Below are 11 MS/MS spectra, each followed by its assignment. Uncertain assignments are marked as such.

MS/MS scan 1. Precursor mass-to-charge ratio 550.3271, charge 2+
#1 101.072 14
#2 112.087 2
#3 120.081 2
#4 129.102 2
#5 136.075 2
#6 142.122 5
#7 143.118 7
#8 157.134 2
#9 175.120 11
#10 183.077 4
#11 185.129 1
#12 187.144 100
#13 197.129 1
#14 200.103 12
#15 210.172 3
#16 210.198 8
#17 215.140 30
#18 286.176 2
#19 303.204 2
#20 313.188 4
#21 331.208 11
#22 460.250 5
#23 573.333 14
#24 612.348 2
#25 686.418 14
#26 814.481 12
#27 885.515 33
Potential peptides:
  TLAQLLEGVR (99%)
PTMs: none; Theoretical neutral mass: 1098.6397 Da; Mass error: -0.1 ppm; Explained intensity: 88%; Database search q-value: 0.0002; From protein: Phosphoglucosamine mutase (glmM, Q0K8Y7); Residues: 362-371; Taxon: Cupriavidus necator
Interpreted peaks:
m/z 175.12: y1
m/z 331.21: y3
m/z 460.25: y4
m/z 573.33: y5
m/z 686.42: y6
m/z 814.48: y7
m/z 885.52: y8
m/z 215.14: b2
m/z 286.18: b3
m/z 197.13: b2-H2O
m/z 187.14: a2
m/z 157.13: internal-LA-CO
m/z 185.13: internal-LA
m/z 200.10: internal-AQ
m/z 313.19: internal-LAQ
m/z 101.07: imm Q
m/z 112.09: imm R-NH3

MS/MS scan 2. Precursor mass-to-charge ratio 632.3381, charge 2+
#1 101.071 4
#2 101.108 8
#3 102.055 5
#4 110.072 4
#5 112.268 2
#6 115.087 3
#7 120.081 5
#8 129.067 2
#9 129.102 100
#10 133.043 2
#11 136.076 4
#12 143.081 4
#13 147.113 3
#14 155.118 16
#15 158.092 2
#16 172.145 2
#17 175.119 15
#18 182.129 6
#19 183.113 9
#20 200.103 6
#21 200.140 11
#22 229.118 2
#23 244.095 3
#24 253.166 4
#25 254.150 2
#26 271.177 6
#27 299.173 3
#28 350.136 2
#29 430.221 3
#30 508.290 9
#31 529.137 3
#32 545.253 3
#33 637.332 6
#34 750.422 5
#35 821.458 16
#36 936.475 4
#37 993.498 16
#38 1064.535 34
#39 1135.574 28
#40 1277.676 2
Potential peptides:
  KAAPGFDSTLTR (90%)
PTMs: none; Theoretical neutral mass: 1262.6619 Da; Mass error: -0.2 ppm; Explained intensity: 43%; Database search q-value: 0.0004; From protein: Anti-sigma factor (DDK22_06775, A0A367PMS7); Residues: 215-226; Taxon: Cupriavidus necator
Interpreted peaks:
m/z 175.12: y1
m/z 993.50: y9
m/z 1064.54: y10
m/z 1135.57: y11
m/z 200.14: b2
m/z 271.18: b3
m/z 158.09: y1-NH3
m/z 182.13: b2-H2O
m/z 183.11: b2-NH3
m/z 253.17: b3-H2O
m/z 254.15: b3-NH3
m/z 101.11: a1
m/z 172.15: a2
m/z 115.09: internal-AA-CO
m/z 143.08: internal-AA
m/z 350.14: internal-FDS
m/z 120.08: imm F

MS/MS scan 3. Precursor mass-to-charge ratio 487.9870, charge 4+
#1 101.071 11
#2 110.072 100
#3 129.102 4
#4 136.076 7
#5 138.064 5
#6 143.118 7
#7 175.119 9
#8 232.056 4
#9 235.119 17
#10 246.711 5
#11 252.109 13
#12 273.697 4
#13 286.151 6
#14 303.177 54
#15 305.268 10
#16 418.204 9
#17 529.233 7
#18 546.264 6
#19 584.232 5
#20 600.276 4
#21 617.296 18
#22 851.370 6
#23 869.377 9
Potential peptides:
  HPDYDAAVHNIVAQDQR (90%)
PTMs: none; Theoretical neutral mass: 1947.9187 Da; Mass error: +0.1 ppm; Explained intensity: 86%; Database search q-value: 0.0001; From protein: Beta protein (H16_A0011, Q0KFQ8); Residues: 163-179; Taxon: Cupriavidus necator
Interpreted peaks:
m/z 175.12: y1
m/z 303.18: y2
m/z 418.20: y3
m/z 546.26: y4
m/z 617.30: y5
m/z 235.12: b2
m/z 869.38: b8
m/z 286.15: y2-NH3
m/z 529.23: y4-NH3
m/z 600.28: y5-NH3
m/z 851.37: b8-H2O
m/z 252.11: internal-HN
m/z 101.07: imm Q
m/z 110.07: imm H
m/z 136.08: imm Y

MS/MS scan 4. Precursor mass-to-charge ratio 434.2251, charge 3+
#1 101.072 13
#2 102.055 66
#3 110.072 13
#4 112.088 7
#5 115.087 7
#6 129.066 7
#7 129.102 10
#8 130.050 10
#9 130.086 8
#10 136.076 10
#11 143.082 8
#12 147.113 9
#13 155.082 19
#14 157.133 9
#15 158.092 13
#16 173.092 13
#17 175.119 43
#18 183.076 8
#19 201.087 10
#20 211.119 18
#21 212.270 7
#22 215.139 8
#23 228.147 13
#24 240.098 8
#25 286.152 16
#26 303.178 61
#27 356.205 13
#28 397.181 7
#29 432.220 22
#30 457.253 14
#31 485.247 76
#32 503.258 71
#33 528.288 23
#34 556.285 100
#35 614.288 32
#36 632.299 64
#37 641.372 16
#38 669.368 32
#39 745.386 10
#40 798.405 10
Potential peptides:
  ARQEALEAEQR (99%)
PTMs: none; Theoretical neutral mass: 1299.6531 Da; Mass error: +0.3 ppm; Explained intensity: 84%; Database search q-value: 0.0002; From protein: Translation initiation factor IF-2 (infB, Q0K9B9); Residues: 161-171; Taxon: Cupriavidus necator
Interpreted peaks:
m/z 175.12: y1
m/z 303.18: y2
m/z 432.22: y3
m/z 503.26: y4
m/z 632.30: y5
m/z 745.39: y6
m/z 228.15: b2
m/z 356.21: b3
m/z 485.25: b4
m/z 556.29: b5
m/z 669.37: b6
m/z 798.41: b7
m/z 158.09: y1-NH3
m/z 286.15: y2-NH3
m/z 614.29: y5-H2O
m/z 211.12: b2-NH3
m/z 457.25: a4
m/z 528.29: a5
m/z 641.37: a6
m/z 173.09: internal-EA-CO
m/z 183.08: internal-EA-H2O
m/z 201.09: internal-EA
m/z 101.07: imm Q
m/z 102.06: imm E
m/z 112.09: imm R-NH3

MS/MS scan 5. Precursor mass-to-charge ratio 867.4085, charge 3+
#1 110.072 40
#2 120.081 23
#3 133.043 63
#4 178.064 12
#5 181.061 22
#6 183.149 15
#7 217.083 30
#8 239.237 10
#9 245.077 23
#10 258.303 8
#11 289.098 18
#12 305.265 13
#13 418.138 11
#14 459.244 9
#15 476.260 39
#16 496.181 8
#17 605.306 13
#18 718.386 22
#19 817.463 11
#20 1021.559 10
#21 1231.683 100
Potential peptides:
  DEC(cam)QEVNEDHIPLGFVLEPFGR (90%)
PTMs: carbamidomethylation on C3; Theoretical neutral mass: 2599.2013 Da; Mass error: +0.9 ppm; Explained intensity: 82%; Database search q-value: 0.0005; From protein: mannose-1-phosphate guanylyltransferase (manC2, Q0K7P0); Residues: 68-89; Taxon: Cupriavidus necator
Interpreted peaks:
m/z 476.26: y4
m/z 605.31: y5
m/z 718.39: y6
m/z 817.46: y7
m/z 1021.56: y9
m/z 1231.68: y11
m/z 245.08: b2
m/z 217.08: a2
m/z 289.10: internal-C(cam)Q
m/z 418.14: internal-EC(cam)Q
m/z 496.18: internal-NEDH
m/z 110.07: imm H
m/z 120.08: imm F
m/z 133.04: imm C(cam)

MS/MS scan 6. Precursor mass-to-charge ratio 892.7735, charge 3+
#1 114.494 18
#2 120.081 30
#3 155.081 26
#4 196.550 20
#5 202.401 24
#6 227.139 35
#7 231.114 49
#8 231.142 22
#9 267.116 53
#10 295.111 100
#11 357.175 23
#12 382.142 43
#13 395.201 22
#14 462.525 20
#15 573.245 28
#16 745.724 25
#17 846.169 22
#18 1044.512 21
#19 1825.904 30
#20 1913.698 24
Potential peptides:
  M(ox)FSPTASLPGFDSPIELLLAC(cam)HEK (60%)
Interpreted peaks:
m/z 573.25: y4
m/z 1825.90: y16
m/z 295.11: b2
m/z 382.14: b3
m/z 395.20: y3-H2O
m/z 231.11: b2-CH4SO
m/z 267.12: a2
m/z 155.08: internal-PG
m/z 357.18: internal-SPTA
m/z 120.08: imm F

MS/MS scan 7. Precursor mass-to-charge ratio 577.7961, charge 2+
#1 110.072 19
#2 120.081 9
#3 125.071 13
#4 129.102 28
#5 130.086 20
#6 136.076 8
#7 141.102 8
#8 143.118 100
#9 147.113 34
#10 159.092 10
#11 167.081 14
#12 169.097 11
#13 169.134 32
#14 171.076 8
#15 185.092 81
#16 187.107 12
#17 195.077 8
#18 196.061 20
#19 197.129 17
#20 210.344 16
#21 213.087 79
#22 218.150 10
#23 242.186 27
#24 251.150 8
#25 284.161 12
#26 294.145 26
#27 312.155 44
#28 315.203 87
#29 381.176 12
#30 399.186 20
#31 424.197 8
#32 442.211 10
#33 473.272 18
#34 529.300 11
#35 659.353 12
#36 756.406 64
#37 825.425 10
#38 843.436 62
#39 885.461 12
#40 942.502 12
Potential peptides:
  DPVSPWGTPAK (99%)
PTMs: none; Theoretical neutral mass: 1153.5768 Da; Mass error: +0.8 ppm; Explained intensity: 73%; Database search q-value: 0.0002; From protein: Large ribosomal subunit protein uL2 (rplB, Q0K622); Residues: 245-255; Taxon: Cupriavidus necator
Interpreted peaks:
m/z 147.11: y1
m/z 218.15: y2
m/z 315.20: y3
m/z 473.27: y5
m/z 659.35: y6
m/z 756.41: y7
m/z 843.44: y8
m/z 942.50: y9
m/z 213.09: b2
m/z 312.16: b3
m/z 399.19: b4
m/z 129.10: y1-H2O
m/z 130.09: y1-NH3
m/z 825.43: y8-H2O
m/z 195.08: b2-H2O
m/z 294.15: b3-H2O
m/z 381.18: b4-H2O
m/z 185.09: a2
m/z 284.16: a3
m/z 141.10: internal-PA-CO
m/z 169.10: internal-PA
m/z 169.13: internal-PV-CO
m/z 187.11: internal-VS
m/z 197.13: internal-PV
m/z 442.21: internal-PWGT
m/z 159.09: imm W

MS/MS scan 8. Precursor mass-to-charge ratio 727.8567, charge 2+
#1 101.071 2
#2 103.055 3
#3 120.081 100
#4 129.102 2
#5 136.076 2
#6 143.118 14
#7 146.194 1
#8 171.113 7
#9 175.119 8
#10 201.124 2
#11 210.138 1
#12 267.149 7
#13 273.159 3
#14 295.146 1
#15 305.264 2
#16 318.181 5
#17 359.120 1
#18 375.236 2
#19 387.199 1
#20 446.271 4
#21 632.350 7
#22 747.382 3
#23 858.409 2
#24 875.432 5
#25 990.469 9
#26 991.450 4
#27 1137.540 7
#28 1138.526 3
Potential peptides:
  GLFFDQDWASLR (99%)
PTMs: none; Theoretical neutral mass: 1453.6990 Da; Mass error: -0.1 ppm; Explained intensity: 89%; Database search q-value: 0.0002
Interpreted peaks:
m/z 175.12: y1
m/z 375.24: y3
m/z 446.27: y4
m/z 632.35: y5
m/z 747.38: y6
m/z 875.43: y7
m/z 990.47: y8
m/z 1137.54: y9
m/z 171.11: b2
m/z 318.18: b3
m/z 858.41: y7-NH3
m/z 143.12: a2
m/z 201.12: internal-SL
m/z 267.15: internal-FF-CO
m/z 295.15: internal-FF
m/z 359.12: internal-DQD
m/z 101.07: imm Q
m/z 120.08: imm F

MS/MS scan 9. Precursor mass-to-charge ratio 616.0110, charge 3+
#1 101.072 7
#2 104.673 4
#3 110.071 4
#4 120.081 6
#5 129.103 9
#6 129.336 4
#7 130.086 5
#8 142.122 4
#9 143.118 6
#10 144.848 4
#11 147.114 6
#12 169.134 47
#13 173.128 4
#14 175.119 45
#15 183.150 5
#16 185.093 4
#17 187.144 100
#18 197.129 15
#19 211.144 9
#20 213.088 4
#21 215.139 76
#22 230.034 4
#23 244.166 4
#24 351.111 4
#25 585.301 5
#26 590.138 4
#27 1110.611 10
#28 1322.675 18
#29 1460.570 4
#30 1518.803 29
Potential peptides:
  TLLPVPDAQGLRPTPDR (90%)
PTMs: none; Theoretical neutral mass: 1845.0108 Da; Mass error: +0.2 ppm; Explained intensity: 73%; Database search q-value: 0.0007; From protein: Methyltransferase (rsmD, Q0KEQ4); Residues: 54-70; Taxon: Cupriavidus necator
Interpreted peaks:
m/z 175.12: y1
m/z 585.30: y5
m/z 1110.61: y10
m/z 1322.68: y12
m/z 1518.80: y14
m/z 215.14: b2
m/z 197.13: b2-H2O
m/z 187.14: a2
m/z 183.15: internal-LP-CO
m/z 185.09: internal-PD-CO
m/z 211.14: internal-LP
m/z 213.09: internal-PD
m/z 101.07: imm Q

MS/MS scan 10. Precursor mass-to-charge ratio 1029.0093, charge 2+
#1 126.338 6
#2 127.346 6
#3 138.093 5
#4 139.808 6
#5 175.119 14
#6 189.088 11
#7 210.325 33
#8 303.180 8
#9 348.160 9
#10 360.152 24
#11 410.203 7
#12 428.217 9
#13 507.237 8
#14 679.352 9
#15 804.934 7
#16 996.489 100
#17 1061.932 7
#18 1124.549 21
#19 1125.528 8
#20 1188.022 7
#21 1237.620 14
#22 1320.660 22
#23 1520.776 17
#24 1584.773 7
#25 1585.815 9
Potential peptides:
  TSGNISLM(ox)IQPGYFTQQR (99%)
PTMs: oxidation on M8; Theoretical neutral mass: 2056.0048 Da; Mass error: -0.4 ppm; Explained intensity: 54%; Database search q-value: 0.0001; From protein: Replication initiation protein RepA (pA2, Q0K5B7); Residues: 88-105; Taxon: Cupriavidus necator
Interpreted peaks:
m/z 175.12: y1
m/z 303.18: y2
m/z 679.35: y5
m/z 996.49: y8
m/z 1124.55: y9
m/z 1584.77: y13
m/z 189.09: b2
m/z 360.15: b4
m/z 348.16: internal-SLM(ox)

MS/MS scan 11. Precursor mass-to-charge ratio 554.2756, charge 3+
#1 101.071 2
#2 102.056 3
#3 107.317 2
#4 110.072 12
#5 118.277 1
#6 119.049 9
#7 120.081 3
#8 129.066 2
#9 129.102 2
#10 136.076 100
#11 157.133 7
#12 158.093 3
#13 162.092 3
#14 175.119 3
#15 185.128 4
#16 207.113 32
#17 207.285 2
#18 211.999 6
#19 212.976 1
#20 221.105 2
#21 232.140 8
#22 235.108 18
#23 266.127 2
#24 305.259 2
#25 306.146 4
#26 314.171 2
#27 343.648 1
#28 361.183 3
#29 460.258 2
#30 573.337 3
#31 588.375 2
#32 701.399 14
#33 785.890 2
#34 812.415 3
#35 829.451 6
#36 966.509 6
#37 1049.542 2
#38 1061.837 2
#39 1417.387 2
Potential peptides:
  YAALEM(ox)HQGALVEGR (99%)
PTMs: oxidation on M6; Theoretical neutral mass: 1659.8039 Da; Mass error: +0.6 ppm; Explained intensity: 84%; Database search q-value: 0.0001; From protein: Integral membrane protein involved in cell shape determination (H16_A0484, Q0KED7); Residues: 98-112; Taxon: Cupriavidus necator
Interpreted peaks:
m/z 175.12: y1
m/z 232.14: y2
m/z 361.18: y3
m/z 460.26: y4
m/z 573.34: y5
m/z 701.40: y7
m/z 829.45: y8
m/z 966.51: y9
m/z 235.11: b2
m/z 306.15: b3
m/z 158.09: y1-NH3
m/z 314.17: y6-NH3(2+)
m/z 812.42: y8-NH3
m/z 207.11: a2
m/z 129.07: internal-GA
m/z 157.13: internal-AL-CO
m/z 185.13: internal-AL
m/z 266.13: internal-HQ
m/z 101.07: imm Q
m/z 102.06: imm E
m/z 110.07: imm H
m/z 136.08: imm Y

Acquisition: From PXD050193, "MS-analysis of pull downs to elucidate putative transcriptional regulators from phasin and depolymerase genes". Species sampled: Cupriavidus necator H16. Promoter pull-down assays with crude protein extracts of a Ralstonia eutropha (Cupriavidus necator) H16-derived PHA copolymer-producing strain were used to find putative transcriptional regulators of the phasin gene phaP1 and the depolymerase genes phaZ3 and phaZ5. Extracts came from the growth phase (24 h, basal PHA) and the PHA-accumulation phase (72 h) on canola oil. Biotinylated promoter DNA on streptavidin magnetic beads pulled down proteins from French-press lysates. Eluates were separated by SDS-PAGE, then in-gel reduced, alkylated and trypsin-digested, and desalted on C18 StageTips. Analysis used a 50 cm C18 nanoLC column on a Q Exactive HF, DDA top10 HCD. Protein cleavage by trypsin. The mass spectrometer used for acquisition was Q Exactive HF. Note that fragments of known charge are reported as if singly charged.